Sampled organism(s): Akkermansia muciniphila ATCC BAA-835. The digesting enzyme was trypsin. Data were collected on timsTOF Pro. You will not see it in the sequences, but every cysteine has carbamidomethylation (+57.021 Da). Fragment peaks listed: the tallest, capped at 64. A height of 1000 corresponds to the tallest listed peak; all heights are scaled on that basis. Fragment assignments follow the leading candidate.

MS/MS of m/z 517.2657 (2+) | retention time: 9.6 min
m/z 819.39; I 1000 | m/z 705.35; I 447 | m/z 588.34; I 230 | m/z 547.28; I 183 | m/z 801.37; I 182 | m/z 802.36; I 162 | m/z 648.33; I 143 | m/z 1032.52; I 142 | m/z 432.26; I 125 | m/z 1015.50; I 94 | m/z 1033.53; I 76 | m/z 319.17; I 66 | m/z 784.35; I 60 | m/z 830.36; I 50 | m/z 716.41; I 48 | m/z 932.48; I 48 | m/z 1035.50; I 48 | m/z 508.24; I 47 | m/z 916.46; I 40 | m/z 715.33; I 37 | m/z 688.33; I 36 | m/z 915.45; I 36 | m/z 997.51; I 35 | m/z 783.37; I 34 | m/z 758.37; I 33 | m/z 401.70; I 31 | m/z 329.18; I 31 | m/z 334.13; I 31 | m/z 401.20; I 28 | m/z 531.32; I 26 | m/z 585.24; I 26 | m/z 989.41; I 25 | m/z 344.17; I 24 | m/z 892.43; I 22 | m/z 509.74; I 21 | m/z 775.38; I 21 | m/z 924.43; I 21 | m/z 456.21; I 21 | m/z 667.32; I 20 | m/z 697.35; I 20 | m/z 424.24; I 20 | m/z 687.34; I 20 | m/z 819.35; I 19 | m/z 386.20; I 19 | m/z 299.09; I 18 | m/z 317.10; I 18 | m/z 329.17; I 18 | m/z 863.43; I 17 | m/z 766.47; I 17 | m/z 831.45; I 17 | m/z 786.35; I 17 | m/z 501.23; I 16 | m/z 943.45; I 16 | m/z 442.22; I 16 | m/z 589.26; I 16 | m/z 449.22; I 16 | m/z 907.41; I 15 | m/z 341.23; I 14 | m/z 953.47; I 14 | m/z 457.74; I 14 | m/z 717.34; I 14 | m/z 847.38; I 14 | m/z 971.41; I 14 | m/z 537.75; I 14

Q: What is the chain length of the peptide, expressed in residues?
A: 10 residues long.

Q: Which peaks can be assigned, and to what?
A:
| m/z | ion |
|---|---|
| 319.17 | y3 +SGR |
| 432.26 | y4 +I |
| 547.28 | y5 +D |
| 648.33 | y6 +T |
| 705.35 | y7 +G |
| 819.39 | y8 +N |
| 932.48 | y9 +L |
| 329.18 | b3 +TLN |
| 386.20 | b4 +G |
| 687.34 | y7-H2O |
| 688.33 | y7-NH3 |
| 344.17 | y7-H2O 2+ |
| 801.37 | y8-H2O |
| 802.36 | y8-NH3 |
| 401.20 | y8-H2O 2+ |
| 915.45 | y9-NH3 |
| 457.74 | y9-H2O 2+ |
| 585.24 | b6-NH3 |
| 697.35 | b7-H2O |
| 916.46 | y9-NH3 isotope |

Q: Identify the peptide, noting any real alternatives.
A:
  TLNGTDISGR [0.99]

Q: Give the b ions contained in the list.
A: b3 and b4.

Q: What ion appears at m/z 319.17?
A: m/z 319.17, ion y3, the last 3 residues (SGR), charge 1+.

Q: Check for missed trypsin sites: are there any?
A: It has none.